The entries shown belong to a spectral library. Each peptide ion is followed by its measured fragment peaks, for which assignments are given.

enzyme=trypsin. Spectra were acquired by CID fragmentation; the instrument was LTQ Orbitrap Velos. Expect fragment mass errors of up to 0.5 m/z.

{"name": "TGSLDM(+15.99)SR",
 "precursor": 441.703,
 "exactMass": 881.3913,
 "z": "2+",
 "mzs": [432.82,424.22,353.75,524.21,423.28,724.43,637.31,619.31,362.61,409.17,618.43,425.24,329.21,410.00,341.16,413.17,235.14,397.26,620.34,377.24,525.25,382.13,381.13,411.06,246.11,398.22,263.20,421.21,725.37,262.12,159.00,391.13,313.16,414.19,400.89,431.29,396.23,638.32,314.22,331.05,359.21,236.06,399.32,433.78,375.55,294.99,367.30,430.14,342.19,429.25,420.11,378.24,383.10,363.29,369.17,415.45,418.90,405.36,361.33,264.16,426.89,417.48,380.14,682.65],
 "intensities": [100,19,17,16,16,10,9,9,6,5,5,5,5,5,4,4,4,4,4,4,4,3,3,3,3,3,3,3,3,3,3,3,2,2,2,2,2,2,2,2,2,2,2,2,2,2,2,2,2,2,2,2,2,2,2,2,2,2,2,2,2,2,2,1],
 "label": ["precursor-18(2+)","","y6-18(2+)","y4","","y6","y5","y5-18","","y3","","","","","b4-18","","","","","","y4 M+1","","","","b3","","","","y6 M+1","y2","b2","","","","","","","y5 M+1","","","b4","","","","","","","","","","","","","","","","","","","","","","",""]}
P(correct): 99%